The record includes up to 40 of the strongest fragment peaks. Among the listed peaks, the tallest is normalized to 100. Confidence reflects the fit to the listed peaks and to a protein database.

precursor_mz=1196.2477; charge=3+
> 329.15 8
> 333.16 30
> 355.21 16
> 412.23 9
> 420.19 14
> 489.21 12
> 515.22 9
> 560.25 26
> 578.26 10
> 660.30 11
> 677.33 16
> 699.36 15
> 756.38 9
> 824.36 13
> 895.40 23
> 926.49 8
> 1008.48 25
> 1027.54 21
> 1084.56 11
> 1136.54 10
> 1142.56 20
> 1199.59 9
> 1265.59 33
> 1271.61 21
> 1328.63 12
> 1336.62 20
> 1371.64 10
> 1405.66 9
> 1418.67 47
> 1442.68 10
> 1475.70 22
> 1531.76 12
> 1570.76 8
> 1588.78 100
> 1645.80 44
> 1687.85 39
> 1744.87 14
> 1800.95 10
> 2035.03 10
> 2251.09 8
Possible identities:
  (+57.02)-FQSSAVM(+15.99)ALQEASEAYLVGLFEDTNLC(+57.02)AIHAK (75%)
Neutral mass: 3585.721 Da
What each peak is: internal QEA at 329.15 | b2 at 333.16 | y3 at 355.21 | b3 at 420.19 | b4-H2O at 489.21 | b5-H2O at 560.25 | b5 at 578.26 | b6-NH3 at 660.30 | b6 at 677.33 | y6 at 699.36 | b7 at 824.36 | b8 at 895.40 | y8 at 926.49 | b9 at 1008.48 | y9 at 1027.54 | b10 at 1136.54 | y10 at 1142.56 | b11 at 1265.59 | y11 at 1271.61 | b12 at 1336.62 | y12 at 1418.67 | y13 at 1531.76 | y14-H2O at 1570.76 | y14 at 1588.78 | y15 at 1687.85 | y16 at 1800.95 | y18 at 2035.03 | y20 at 2251.09

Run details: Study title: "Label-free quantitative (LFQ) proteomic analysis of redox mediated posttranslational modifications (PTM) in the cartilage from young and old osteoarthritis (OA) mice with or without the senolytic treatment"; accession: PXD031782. Species sampled: Mus musculus. Experimental condition: strain: C57BL/6; material: knee joint cartilage; health: osteoarthritis (anterior cruciate ligament transection). The digesting enzyme was trypsin. The mass spectrometer was Q Exactive HF.